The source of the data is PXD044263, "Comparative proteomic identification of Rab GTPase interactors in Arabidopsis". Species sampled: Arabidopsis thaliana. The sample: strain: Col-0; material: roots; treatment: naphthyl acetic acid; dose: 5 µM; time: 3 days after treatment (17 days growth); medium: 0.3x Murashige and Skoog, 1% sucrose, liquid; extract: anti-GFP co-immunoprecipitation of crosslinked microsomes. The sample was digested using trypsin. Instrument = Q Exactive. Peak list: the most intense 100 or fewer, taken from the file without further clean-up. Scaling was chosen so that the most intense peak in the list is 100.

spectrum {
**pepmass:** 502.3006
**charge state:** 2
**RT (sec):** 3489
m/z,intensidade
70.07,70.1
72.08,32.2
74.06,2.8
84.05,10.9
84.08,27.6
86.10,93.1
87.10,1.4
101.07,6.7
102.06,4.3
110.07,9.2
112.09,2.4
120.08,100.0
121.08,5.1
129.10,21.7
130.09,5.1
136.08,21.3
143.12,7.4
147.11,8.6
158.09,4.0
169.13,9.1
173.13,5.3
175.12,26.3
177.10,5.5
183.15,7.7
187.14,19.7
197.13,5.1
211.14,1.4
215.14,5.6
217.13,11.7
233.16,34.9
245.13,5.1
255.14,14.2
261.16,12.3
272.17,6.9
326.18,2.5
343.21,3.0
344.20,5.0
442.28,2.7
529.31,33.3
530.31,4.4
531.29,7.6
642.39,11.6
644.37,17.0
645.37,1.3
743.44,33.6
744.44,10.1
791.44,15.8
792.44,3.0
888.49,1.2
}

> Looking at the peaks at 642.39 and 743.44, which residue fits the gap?
Gap of 101.05 observed, consistent with residue mass 101.05 for threonine (T).

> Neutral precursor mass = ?
1002.587 Da = 2 × (m/z − 1.00728).

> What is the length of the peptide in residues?
The peptide is 9 residues long.

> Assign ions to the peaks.
y1 +R (175.12), y2 +P (272.17), y3 +A (343.21), y4 +V (442.28), y5 +S (529.31), y6 +I (642.39), y7 +T (743.44), b2 +FL (261.16), y1-NH3 (158.09), y2-NH3 (255.14), y3-NH3 (326.18), b3-H2O (344.20), a2 (233.16), int(LT-CO) (187.14), int(LT-H2O) (197.13), int(LT) (215.14), imm P (70.07), imm V (72.08), imm T (74.06), imm L/I (86.10), imm R-NH3 (112.09), imm F (120.08), imm L/I M+1 (87.10), imm F M+1 (121.08), y5 M+1 (530.31), y7 M+1 (744.44)

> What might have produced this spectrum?
FLTISVAPR
Confidence: 99%

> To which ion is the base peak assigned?
m/z 120.08 is identified as imm F, representing the immonium ion of phenylalanine.